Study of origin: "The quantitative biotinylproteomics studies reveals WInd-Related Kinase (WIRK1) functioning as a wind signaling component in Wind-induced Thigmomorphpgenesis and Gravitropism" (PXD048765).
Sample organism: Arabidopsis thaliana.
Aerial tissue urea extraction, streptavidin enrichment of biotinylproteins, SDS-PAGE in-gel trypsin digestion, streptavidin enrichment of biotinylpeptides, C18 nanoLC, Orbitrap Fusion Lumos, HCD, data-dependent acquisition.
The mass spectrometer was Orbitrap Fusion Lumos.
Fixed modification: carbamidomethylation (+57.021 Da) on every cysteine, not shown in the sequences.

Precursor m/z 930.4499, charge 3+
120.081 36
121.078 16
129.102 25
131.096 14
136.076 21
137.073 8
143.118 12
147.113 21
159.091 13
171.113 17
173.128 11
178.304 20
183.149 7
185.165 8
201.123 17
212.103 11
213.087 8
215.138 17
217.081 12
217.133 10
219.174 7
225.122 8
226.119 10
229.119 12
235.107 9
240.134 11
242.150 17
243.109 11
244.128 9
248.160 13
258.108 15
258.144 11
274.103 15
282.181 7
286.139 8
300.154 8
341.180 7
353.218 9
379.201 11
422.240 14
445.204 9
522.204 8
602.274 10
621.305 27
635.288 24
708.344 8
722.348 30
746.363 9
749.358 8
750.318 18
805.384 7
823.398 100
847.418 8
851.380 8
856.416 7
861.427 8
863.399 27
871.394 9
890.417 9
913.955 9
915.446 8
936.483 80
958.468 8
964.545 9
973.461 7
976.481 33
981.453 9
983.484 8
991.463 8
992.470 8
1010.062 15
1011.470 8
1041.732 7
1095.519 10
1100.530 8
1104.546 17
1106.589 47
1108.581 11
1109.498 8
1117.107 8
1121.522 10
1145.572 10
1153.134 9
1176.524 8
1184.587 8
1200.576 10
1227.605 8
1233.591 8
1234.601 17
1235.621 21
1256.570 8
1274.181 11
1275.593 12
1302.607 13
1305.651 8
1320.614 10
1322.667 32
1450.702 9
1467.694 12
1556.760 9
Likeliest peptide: DKMM[Oxidation]LDLLQESFSEGLITTNQMTK
Certainty: 50%
Also possible: DKM[Oxidation]MLDLLQESFSEGLITTNQMTK (45%)
These differ only in where the modification sits.
Protein: MA3 DOMAIN-CONTAINING TRANSLATION REGULATORY FACTOR 3 (MRF3, Q8W4Q4)
Residues: 628-651
Neutral mass: 2788.328 Da
Matched peaks (best match): 120.081 (immonium F), 129.102 (y1-H2O), 143.118 (GL-CO internal), 147.113 (y1), 171.113 (GL internal), 201.123 (LD-CO internal), 215.138 (IT internal), 217.081 (ES internal), 226.119 (b2-H2O), 229.119 (LD internal), 235.107 (SF internal), 242.150 (LQ internal), 243.109 (NQ internal), 244.128 (b2), 248.160 (y2), 258.108 (QE internal), 274.103 (SEG internal), 300.154 (EGL internal), 379.201 (y3), 445.204 (TTNQ internal), 522.204 (b4), 621.305 (y5), 635.288 (b5), 722.348 (y6), 750.318 (b6), 805.384 (y7-H2O), 823.398 (y7), 863.399 (b7), 936.483 (y8), 958.468 (b8-H2O), 976.481 (b8), 1104.546 (b9), 1106.589 (y10), 1233.591 (b10), 1235.621 (y11), 1302.607 (b11-H2O), 1305.651 (y12-NH3), 1320.614 (b11), 1322.667 (y12), 1467.694 (b12), 1556.760 (y14)